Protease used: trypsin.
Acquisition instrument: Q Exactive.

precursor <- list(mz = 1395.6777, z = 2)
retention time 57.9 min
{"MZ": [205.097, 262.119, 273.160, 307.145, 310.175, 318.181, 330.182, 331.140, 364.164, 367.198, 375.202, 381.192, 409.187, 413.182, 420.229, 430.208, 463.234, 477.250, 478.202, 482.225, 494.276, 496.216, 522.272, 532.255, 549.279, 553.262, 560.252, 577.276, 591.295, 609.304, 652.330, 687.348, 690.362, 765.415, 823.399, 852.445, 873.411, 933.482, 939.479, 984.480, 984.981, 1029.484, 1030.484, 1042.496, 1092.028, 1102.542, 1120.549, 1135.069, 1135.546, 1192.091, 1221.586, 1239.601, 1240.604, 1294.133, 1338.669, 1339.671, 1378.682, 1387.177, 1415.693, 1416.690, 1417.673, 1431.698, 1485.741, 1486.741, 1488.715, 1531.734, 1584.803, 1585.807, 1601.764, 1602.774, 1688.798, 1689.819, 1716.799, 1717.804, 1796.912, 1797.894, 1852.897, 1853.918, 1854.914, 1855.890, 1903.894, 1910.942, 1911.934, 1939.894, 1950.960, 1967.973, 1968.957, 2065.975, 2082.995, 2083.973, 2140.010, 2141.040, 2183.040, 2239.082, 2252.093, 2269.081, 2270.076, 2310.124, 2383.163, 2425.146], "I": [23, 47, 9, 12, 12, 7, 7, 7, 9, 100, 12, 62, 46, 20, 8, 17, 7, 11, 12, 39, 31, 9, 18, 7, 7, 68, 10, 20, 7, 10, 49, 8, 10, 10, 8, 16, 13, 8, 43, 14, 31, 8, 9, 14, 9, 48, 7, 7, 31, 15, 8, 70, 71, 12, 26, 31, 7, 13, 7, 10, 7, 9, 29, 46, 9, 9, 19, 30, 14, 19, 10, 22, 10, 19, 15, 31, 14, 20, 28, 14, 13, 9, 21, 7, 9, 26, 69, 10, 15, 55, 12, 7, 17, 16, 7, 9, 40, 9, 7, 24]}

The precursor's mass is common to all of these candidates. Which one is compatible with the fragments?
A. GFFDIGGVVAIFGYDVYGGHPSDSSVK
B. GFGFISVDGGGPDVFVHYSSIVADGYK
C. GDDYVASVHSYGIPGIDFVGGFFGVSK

B fits best.

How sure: 99%
Fragment matches: 367.20 = y3, 1240.60 = y11+i, 1239.60 = y11, 553.26 = y5, 381.19 = a4, 652.33 = y6, 1102.54 = y10, 262.12 = b3, 409.19 = b4, 1486.74 = y13+i, 939.48 = y9, 482.23 = y4, 984.98 = y19^2+i, 494.28 = a5, 1339.67 = y12+i, 1585.81 = y14+i, 1485.74 = y13, 1854.91 = y17+i, 1338.67 = y12, 205.10 = b2, 1911.93 = y18+i, 1853.92 = y17, 1584.80 = y14, 522.27 = b5, 852.45 = y8, 2083.00 = y20, 984.48 = y19^2, 310.18 = y2, 1688.80 = b17, 765.42 = y7, 690.36 = b7-H2O, 609.30 = b6, 2269.08 = y22, 1910.94 = y18, 1221.59 = y11-H2O, 823.40 = b8, 591.30 = b6-H2O, 318.18 = int. GFI